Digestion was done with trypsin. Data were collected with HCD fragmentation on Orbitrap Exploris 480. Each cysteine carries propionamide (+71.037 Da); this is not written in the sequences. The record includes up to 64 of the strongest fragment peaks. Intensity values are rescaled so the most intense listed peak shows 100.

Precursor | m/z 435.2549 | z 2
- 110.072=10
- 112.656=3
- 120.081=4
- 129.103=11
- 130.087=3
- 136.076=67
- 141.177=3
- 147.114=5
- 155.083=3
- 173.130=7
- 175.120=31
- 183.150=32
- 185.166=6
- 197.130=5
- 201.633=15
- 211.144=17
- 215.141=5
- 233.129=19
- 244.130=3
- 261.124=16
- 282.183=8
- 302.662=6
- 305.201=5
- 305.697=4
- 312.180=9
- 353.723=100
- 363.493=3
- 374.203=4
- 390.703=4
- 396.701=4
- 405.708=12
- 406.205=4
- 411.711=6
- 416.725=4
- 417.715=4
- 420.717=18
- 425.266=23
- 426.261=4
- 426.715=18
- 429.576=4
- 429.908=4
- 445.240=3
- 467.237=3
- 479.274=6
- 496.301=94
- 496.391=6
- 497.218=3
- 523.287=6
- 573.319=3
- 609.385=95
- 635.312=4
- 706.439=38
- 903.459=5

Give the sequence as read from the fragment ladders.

The uncharged mass of the precursor at m/z 435.2549 (2+) is 868.495 Da.

We read the y series from the C-terminus, starting from water plus a proton (19.018):
y1 175.120: +156.102 = R
y2 312.180: +137.060 = H
y3 425.266: +113.086 = L/I
y4 496.301: +71.035 = A
y5 609.385: +113.084 = L/I
y6 706.439: +97.054 = P
From: last y ion; to: whole peptide (MH+); difference: 163.06 = Y

With a calculated mass of 868.492 Da, YPLAIHR is the matched peptide. Telling L from I takes more than these masses.

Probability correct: 99%
Fragment assignments: 175.120 (y1 +R) | 312.180 (y2 +H) | 425.266 (y3 +I) | 496.301 (y4 +A) | 609.385 (y5 +L) | 706.439 (y6 +P) | 353.723 (y6²⁺) | 261.124 (b2 +YP) | 479.274 (y4-NH3) | 233.129 (a2) | 183.150 (int PL-CO) | 211.144 (int PL) | 282.183 (int PLA) | 110.072 (immonium H) | 136.076 (immonium Y)